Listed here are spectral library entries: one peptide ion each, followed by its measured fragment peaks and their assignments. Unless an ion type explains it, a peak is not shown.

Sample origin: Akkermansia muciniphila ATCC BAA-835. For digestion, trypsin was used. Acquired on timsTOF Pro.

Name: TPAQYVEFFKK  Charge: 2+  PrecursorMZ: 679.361
#1 252.135   1% (b3-H2O)
#2 270.144   1% (b3)
#3 275.207   3% (y2)
#4 380.190   2% (b4-H2O)
#5 398.200   6% (b4)
#6 422.276   3% (y3)
#7 460.216   1% (internal PAQY)
#8 536.270   1% (y8-NH3++)
#9 561.266   3% (b5)
#10 569.341   3% (y4)
#11 628.833   14% (y10++)
#12 660.330   1% (b6)
#13 698.382   5% (y5)
#14 797.453   4% (y6)
#15 960.514   5% (y7)
#16 1083.513   2% (b9)
#17 1088.573   6% (y8)
#18 1159.614   9% (y9)
#19 1256.661   25% (y10)
#20 1357.709   100% (parent)
Confidence in the match: 0.99

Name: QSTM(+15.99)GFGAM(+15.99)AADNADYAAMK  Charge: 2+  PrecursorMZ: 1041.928
#1 278.156   1% (y2)
#2 349.192   1% (y3)
#3 420.229   1% (y4)
#4 464.173   2% (b4)
#5 583.288   2% (y5)
#6 651.239   5% (b6-NH3)
#7 668.264   3% (b6)
#8 926.329   1% (b9-NH3)
#9 934.378   2% (y18++)
#10 997.362   1% (b10-NH3)
#11 998.417   1% (y9)
#12 1009.928   4% (parent-CH4SO++)
#13 1014.390   1% (b10)
#14 1140.496   1% (y11)
#15 1766.701   4% (y17)
#16 2082.851   100% (parent)
Confidence in the match: 0.99

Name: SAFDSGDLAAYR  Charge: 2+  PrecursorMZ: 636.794
#1 235.108   7% (internal AY)
#2 263.102   20% (internal FD)
#3 306.143   10% (b3)
#4 338.183   7% (y2)
#5 409.218   17% (y3)
#6 421.168   21% (b4)
#7 480.253   41% (y4)
#8 490.192   3% (b5-H2O)
#9 508.200   10% (b5)
#10 557.760   43% (y10++)
#11 565.225   7% (b6)
#12 576.309   3% (y5-NH3)
#13 593.337   31% (y5)
#14 662.240   7% (b7-H2O)
#15 680.251   5% (b7)
#16 708.364   28% (y6)
#17 765.384   75% (y7)
#18 775.316   5% (b8-H2O)
#19 834.411   4% (y8-H2O)
#20 852.417   100% (y8)
#21 949.435   5% (y9-H2O)
#22 967.446   65% (y9)
#23 1096.505   20% (y10-H2O)
#24 1114.510   21% (y10)
Confidence in the match: 0.99

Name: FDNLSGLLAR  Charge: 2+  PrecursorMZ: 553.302
#1 228.132   3% (internal NL)
#2 235.108   3% (a2)
#3 263.103   4% (b2)
#4 359.239   15% (y3)
#5 377.144   25% (b3)
#6 462.234   8% (a4)
#7 472.221   2% (b4-H2O)
#8 472.321   3% (y4)
#9 490.229   5% (b4)
#10 529.343   38% (y5)
#11 559.240   2% (b5-H2O)
#12 577.254   2% (b5)
#13 616.374   100% (y6)
#14 729.457   24% (y7)
#15 825.479   2% (y8-H2O)
#16 826.473   4% (y8-NH3)
#17 843.503   21% (y8)
#18 941.497   6% (y9-NH3)
#19 958.526   14% (y9)
#20 1105.590   4% (parent)
Confidence in the match: 0.99